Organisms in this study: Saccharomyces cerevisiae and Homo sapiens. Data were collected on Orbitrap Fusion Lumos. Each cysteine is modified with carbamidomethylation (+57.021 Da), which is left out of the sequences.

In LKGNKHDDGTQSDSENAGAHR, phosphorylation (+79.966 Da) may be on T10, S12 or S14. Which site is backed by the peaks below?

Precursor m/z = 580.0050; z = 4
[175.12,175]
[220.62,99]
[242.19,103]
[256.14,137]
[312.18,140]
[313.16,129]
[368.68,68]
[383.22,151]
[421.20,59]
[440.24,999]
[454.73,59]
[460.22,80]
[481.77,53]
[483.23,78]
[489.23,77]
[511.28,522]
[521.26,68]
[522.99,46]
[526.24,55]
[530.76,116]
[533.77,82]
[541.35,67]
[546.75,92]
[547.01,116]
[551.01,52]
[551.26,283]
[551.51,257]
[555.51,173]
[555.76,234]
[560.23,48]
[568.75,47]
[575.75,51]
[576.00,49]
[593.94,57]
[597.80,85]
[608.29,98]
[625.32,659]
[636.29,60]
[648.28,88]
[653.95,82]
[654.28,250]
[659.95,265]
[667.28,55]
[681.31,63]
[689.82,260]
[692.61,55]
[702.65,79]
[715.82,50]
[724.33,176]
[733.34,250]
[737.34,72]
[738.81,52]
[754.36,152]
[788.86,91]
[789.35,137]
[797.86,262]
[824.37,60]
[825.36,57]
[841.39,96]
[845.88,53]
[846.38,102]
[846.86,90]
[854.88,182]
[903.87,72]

It is on S12, making the peptide LKGNKHDDGTQS(ph)DSENAGAHR. A modification at S12 accounts for b10^2 at 533.77 and b11^2 at 597.80, whereas one at T10 does not. A fit to y8^2 at 421.20, b13^2 at 738.81 and y8 at 841.39 is obtained with S12 and not with S14.

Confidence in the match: 95%
Peak assignments:
175.12	y1
220.62	y4^2
242.19	b2
256.14	y5^2
312.18	y2
313.16	y6^2
368.68	y7-18^2
383.22	y3
421.20	y8^2
440.24	y4
454.73	b8^2
511.28	y5
533.77	b10^2
541.35	b5
555.51	prec-98^4
555.76	prec-98^4 13C
575.75	prec-17^4
576.00	prec-17^4 13C
597.80	b11^2
608.29	y6-17
625.32	y6
689.82	b13-98^2
692.61	y19^3
733.34	b14-98^2
737.34	y7-17
738.81	b13^2
754.36	y7
797.86	b15-98^2
824.37	y8-17
841.39	y8
854.88	b16-98^2
903.87	b16^2